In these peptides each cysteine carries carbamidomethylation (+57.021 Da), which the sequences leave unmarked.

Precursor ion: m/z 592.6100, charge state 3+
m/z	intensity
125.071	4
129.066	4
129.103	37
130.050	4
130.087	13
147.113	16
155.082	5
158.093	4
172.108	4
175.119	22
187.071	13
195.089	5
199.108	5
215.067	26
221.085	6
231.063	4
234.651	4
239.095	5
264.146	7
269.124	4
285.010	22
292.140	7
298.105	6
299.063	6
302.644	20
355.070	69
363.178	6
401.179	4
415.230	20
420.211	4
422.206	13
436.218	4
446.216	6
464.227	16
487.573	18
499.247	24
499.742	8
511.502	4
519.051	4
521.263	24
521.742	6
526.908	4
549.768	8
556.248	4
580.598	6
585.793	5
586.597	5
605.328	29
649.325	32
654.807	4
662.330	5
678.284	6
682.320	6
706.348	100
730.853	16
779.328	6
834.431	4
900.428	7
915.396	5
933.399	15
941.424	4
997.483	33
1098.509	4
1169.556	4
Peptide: (ac)-GDTPGHATPGHGGATSSAR (high, 99%)
Modifications: acetylation on the N-terminus | Matched intensity: 56% | Bonds covered: 12 of 18 | Precursor neutral mass: 1774.808 Da | Residues the ladder does not order: G1-D2, G5-H6, G13-A14, T15-A18
Peaks accounted for:
125.071	4	?
129.066	4	int GA
129.103	37	?
130.050	4	?
130.087	13	?
147.113	16	?
155.082	5	int PG
158.093	4	y1-NH3
172.108	4	?
175.119	22	y1
187.071	13	a2
195.089	5	int GH
199.108	5	int TP
215.067	26	b2
221.085	6	?
231.063	4	?
234.651	4	?
239.095	5	?
264.146	7	?
269.124	4	?
285.010	22	?
292.140	7	int PGH
298.105	6	b3-H2O
299.063	6	?
302.644	20	?
355.070	69	?
363.178	6	int PGHA
401.179	4	?
415.230	20	?
420.211	4	?
422.206	13	y9^2
436.218	4	?
446.216	6	?
464.227	16	int PGHAT
487.573	18	y16^3
499.247	24	y11^2
499.742	8	?
511.502	4	?
519.051	4	?
521.263	24	y5
521.742	6	?
526.908	4	?
549.768	8	y12^2
556.248	4	?
580.598	6	?
585.793	5	?
586.597	5	precursor-H2O^3
605.328	29	?
649.325	32	y7
654.807	4	?
662.330	5	?
678.284	6	b7
682.320	6	y15^2
706.348	100	y8
730.853	16	y16^2
779.328	6	b8
834.431	4	?
900.428	7	y10
915.396	5	b10-H2O
933.399	15	b10
941.424	4	?
997.483	33	y11
1098.509	4	y12
1169.556	4	y13

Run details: The sample under study is from Homo sapiens. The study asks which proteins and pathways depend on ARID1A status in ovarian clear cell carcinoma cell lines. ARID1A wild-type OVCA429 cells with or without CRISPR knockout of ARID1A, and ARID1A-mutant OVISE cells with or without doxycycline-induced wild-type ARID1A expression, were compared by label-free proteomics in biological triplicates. Sample details: strain: OVISE; material: cultured cells; genotype: ARID1A mutant with tet-inducible wild-type ARID1A; treatment: doxycycline (ARID1A induction); dose: 1 µg/ml; time: 96 h; medium: RPMI 1640 with 10% fetal calf serum. The sample was digested using trypsin. Note that fragmentation was by HCD.